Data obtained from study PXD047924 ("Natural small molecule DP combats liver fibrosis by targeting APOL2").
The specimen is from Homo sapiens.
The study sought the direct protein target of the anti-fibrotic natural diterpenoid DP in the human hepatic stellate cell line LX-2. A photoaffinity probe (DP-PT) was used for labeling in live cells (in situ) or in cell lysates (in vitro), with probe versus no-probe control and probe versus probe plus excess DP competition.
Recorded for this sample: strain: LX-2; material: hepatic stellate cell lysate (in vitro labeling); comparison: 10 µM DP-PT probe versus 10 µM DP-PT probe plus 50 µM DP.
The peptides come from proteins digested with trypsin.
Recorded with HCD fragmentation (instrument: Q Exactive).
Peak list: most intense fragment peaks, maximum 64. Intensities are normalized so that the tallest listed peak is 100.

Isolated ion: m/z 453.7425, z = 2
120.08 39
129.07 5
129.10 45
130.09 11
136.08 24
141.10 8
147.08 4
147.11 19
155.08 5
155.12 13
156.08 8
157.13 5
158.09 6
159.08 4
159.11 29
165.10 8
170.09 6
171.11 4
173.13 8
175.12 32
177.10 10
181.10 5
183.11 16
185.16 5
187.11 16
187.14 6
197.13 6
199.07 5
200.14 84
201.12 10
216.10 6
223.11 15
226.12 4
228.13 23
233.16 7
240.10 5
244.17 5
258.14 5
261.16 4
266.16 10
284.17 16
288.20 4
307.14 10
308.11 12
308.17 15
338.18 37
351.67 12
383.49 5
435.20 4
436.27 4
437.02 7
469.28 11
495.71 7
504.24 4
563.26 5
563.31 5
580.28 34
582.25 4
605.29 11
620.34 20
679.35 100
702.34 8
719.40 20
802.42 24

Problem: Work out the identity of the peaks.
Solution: 175.12: y_1 +R; 338.18: y_2 +Y; 580.28: y_4 +QN; 679.35: y_5 +V; 228.13: b_2 +NI; 158.09: y_1-NH3; 435.20: y_3-NH3; 563.26: y_4-NH3; 200.14: a_2; 136.08: immonium Y

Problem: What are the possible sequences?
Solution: NIVQNYR (confidence 0.90)

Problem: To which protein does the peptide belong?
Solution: Sideroflexin-3 (SFXN3, Q9BWM7), residues 48 to 54.